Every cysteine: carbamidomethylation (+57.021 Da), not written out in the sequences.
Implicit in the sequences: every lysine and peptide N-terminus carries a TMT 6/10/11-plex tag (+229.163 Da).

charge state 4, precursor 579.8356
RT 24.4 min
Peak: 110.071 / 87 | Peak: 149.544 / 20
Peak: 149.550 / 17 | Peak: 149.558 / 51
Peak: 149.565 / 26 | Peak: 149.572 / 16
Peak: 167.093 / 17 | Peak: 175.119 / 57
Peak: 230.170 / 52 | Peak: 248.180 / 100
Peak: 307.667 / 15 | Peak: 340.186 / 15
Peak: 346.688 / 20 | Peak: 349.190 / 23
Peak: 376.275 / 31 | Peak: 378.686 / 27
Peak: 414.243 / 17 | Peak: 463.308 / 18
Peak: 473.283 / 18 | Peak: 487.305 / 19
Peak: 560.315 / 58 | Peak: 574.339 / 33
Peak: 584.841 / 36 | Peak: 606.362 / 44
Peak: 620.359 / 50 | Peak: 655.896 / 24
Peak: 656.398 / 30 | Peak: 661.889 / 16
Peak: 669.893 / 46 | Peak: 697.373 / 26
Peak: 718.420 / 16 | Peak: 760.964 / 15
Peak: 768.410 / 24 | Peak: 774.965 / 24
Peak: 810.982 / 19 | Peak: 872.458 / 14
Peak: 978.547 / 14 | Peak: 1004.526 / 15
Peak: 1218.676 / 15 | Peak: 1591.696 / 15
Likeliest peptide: RRQEQIQAVPLAHSQAVR
Probability correct: 99%
Runners-up: none
Modifications: only the fixed ones
Precursor mass error: -0.2 ppm
Bonds covered: 9 of 17
Matched peaks:
110.07 → imm(H)
560.32 → y5
175.12 → y1
230.17 → whole tag
620.36 → b8^2
669.89 → b9^2
584.84 → b7^2
697.37 → y6
774.97 → b11^2
768.41 → y7
349.19 → y6^2
473.28 → y4
718.42 → b10^2
340.19 → y6-H2O^2
978.55 → y9

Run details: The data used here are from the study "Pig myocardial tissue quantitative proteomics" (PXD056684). The biological source of the sample is Sus scrofa domesticus. Conditions of this sample: strain: Large White; material: myocardial tissue. For digestion, trypsin was used. Spectra were recorded on Orbitrap Fusion using HCD fragmentation.